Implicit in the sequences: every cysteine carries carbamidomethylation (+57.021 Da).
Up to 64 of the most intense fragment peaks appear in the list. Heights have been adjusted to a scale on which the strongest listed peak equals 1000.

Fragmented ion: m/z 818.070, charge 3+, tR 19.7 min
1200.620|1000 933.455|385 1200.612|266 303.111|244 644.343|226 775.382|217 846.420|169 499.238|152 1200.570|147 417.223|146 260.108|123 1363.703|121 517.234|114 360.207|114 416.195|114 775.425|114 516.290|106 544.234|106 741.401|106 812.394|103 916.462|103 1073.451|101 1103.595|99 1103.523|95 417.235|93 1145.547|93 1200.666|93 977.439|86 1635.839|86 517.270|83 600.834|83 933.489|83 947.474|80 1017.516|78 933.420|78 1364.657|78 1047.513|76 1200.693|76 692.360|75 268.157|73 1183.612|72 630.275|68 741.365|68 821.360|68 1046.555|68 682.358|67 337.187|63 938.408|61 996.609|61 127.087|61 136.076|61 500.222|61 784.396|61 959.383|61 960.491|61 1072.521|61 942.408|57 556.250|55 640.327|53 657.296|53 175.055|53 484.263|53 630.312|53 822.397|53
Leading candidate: [Acetyl]-MQITMNNTLYPGLSAMQVGQGR, probability 0.90
Chemical formula: C103H170N30O33S3
Backbone bonds with an ion: 9 of 21
Neutral mass: 2451.188 Da
Residues the ladder does not order: M1-L9, P11-G12, G19-R22
Peak assignments: y4 at 417.223, y5 at 516.290, y6 at 644.343, y7 at 775.382, y8 at 846.420, y9 at 933.455, y10 at 1046.555, y12 at 1200.612, y13 at 1363.703, y12-NH3 at 1183.612, b8-NH3 at 959.383, precursor-NH3 3+ at 812.394, MQVG internal at 416.195, imm. Y at 136.076

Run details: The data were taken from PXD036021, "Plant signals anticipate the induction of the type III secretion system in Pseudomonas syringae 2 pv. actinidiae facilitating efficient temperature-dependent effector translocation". Derived from Pseudomonas syringae. Secretome of Pseudomonas syringae pv. actinidiae biovar 3 was compared after 24 h in hrp-inducing minimal medium with or without kiwifruit or tomato leaf extract. The study asks how plant signals and temperature affect type III secretion and protein secretion. Enzyme: trypsin. These spectra were measured on TripleTOF 5600.